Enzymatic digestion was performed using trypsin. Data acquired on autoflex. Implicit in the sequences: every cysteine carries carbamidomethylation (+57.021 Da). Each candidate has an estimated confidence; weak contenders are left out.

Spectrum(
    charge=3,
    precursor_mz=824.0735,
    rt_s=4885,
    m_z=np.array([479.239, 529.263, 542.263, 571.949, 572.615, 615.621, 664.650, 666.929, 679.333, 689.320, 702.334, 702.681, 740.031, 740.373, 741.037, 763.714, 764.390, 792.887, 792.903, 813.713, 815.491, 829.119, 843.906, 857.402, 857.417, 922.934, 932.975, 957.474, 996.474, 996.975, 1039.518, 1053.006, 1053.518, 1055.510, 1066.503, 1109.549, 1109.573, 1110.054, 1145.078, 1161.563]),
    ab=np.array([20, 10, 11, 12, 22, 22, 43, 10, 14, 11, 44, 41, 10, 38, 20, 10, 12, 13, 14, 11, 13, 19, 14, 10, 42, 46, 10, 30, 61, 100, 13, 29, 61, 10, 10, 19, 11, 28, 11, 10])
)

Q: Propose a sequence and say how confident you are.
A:
- NHLNQVGHTGGLEQVEMFLLAY, confident

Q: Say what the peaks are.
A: 479.239 [b4]; 679.333 [b13++]; 702.681 [y19+++]; 740.373 [y20+++]; 792.903 [b15++]; 857.417 [b16++]; 922.934 [b17++]; 996.474 [b18++]; 996.975 [b18++ isotope]; 1053.006 [b19++]; 1053.518 [y19++]; 1109.549 [b20++]; 1110.054 [y20++]; 1145.078 [b21++]